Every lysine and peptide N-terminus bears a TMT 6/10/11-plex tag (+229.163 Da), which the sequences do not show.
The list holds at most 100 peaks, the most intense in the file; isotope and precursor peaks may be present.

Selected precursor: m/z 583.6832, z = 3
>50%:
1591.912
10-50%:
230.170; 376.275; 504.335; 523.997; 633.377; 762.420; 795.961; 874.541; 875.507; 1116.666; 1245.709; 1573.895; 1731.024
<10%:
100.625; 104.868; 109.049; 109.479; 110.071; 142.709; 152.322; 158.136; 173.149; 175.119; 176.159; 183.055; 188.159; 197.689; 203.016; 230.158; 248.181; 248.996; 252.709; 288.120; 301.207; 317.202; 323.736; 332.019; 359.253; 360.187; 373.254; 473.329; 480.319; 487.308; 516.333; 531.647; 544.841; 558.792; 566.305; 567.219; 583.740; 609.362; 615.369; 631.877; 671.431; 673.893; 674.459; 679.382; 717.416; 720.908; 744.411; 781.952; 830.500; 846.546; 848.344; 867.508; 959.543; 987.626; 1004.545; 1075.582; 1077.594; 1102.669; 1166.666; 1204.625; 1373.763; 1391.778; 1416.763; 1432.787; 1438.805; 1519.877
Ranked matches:
1) SKAELEEQK (99%)
Calculated mass: 1748.0288 Da
Source protein: Cingulin (CGN, A7YH32)
Protein positions: 830-838
Species: Canis lupus
Observed mass: 1748.028 Da
Identified fragments:
230.170	whole tag
874.541	b(4)
376.275	y(1)
1116.666	b(6)
633.377	y(3)
1245.709	b(7)
504.335	y(2)
875.507	y(5)
762.420	y(4)
846.546	a(4)
987.626	b(5)
359.253	y(1)-NH3
1004.545	y(6)
373.254	b(3) 2+
615.369	y(3)-H2O
674.459	b(2)
1373.763	b(8)
1075.582	y(7)
744.411	y(4)-H2O
487.308	y(2)-NH3
317.202	b(1)
671.431	int(KAEL)

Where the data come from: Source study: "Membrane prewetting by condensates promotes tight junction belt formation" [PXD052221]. Material from Canis lupus familiaris was analysed. The sample: strain: MDCK-II. Digestion protease: trypsin. Mass spectrometer: Orbitrap Fusion Lumos.